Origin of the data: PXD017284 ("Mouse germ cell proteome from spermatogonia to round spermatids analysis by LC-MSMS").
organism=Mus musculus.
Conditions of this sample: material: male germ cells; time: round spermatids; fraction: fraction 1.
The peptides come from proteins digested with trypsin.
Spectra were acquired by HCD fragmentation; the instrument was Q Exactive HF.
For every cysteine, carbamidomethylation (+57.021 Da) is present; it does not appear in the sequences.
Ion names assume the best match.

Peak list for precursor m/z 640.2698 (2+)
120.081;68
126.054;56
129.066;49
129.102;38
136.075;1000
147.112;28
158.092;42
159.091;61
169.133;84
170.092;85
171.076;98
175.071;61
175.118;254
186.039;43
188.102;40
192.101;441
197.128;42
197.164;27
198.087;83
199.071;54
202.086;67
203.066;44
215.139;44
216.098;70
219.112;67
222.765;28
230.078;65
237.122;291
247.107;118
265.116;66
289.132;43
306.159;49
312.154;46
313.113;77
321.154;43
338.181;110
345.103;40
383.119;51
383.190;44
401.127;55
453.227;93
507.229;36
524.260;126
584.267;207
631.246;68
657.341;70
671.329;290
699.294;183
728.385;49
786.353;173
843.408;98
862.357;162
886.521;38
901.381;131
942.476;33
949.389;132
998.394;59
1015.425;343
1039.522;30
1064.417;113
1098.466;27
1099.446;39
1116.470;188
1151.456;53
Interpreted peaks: 175.12: y1 +R, 338.18: y2 +Y, 524.26: y3 +W, 671.33: y4 +F, 786.35: y5 +D, 901.38: y6 +D, 1015.43: y7 +N, 1116.47: y8 +T, 265.12: b2 +YT, 158.09: y1-NH3, 321.15: y2-NH3, 507.23: y3-NH3, 998.39: y7-NH3, 1098.47: y8-H2O, 1099.45: y8-NH3, 247.11: b2-H2O, 237.12: a2, 188.10: int(TN-CO), 198.09: int(TN-H2O), 216.10: int(TN), 230.08: int(ND), 345.10: int(NDD), 120.08: imm F, 136.08: imm Y, 159.09: imm W
Top hit: YTNDDFWYR - firm
Calculated mass: 1278.5306 Da
Cleavages seen: 8 of 8
Source protein: Tudor domain-containing protein 1 (Tdrd1, Q99MV1)
Location: 993-1001